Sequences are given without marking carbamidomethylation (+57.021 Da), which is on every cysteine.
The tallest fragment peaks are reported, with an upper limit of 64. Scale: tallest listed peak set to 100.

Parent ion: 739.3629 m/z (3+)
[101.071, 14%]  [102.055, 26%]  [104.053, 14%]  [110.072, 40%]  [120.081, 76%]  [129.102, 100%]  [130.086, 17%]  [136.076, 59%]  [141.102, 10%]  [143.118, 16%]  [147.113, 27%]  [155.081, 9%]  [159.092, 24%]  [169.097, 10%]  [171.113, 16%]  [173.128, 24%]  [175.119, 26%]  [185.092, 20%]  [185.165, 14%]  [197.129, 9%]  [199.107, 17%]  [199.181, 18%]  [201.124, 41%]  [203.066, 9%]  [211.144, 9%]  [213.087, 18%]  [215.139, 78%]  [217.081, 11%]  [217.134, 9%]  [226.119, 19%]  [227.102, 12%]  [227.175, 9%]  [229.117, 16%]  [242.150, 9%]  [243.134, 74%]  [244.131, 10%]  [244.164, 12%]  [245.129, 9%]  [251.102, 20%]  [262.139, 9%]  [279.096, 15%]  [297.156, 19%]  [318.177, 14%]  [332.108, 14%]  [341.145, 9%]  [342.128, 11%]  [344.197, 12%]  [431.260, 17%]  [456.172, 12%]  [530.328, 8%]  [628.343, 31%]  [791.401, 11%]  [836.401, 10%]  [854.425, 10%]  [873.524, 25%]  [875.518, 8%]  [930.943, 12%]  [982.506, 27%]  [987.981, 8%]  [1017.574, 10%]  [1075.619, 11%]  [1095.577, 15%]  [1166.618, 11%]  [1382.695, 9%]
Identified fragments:
147.113	y1
262.139	y2
982.506	y9
1095.577	y10
1166.618	y11
1382.695	y13
930.943	y17(2+)
243.134	b2
129.102	y1-18
130.086	y1-17
244.131	y2-18
836.401	b16-17(2+)
215.139	a2
242.150	int AIG
332.108	int SDE
102.055	E immonium
110.072	H immonium
120.081	F immonium
Possible peptides:
#1 LEISDEFSEAIGALRGHEDK: 90%
Elemental formula: C95H150N26O35
Share of listed intensity explained: 44%
Backbone bonds with an ion: 8 of 19
Stretches of unproven order: L1-E2, S4-F7, S8-E9, G12-E18

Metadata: Species in the dataset: Homo sapiens and Mus musculus. Recorded for this sample: strain: Pan02 (pancreatic cancer cell line); material: exosomes from cell culture supernatant; extract: sequential ultracentrifugation, tryptic digest. The digestion used trypsin. Fragmented using HCD.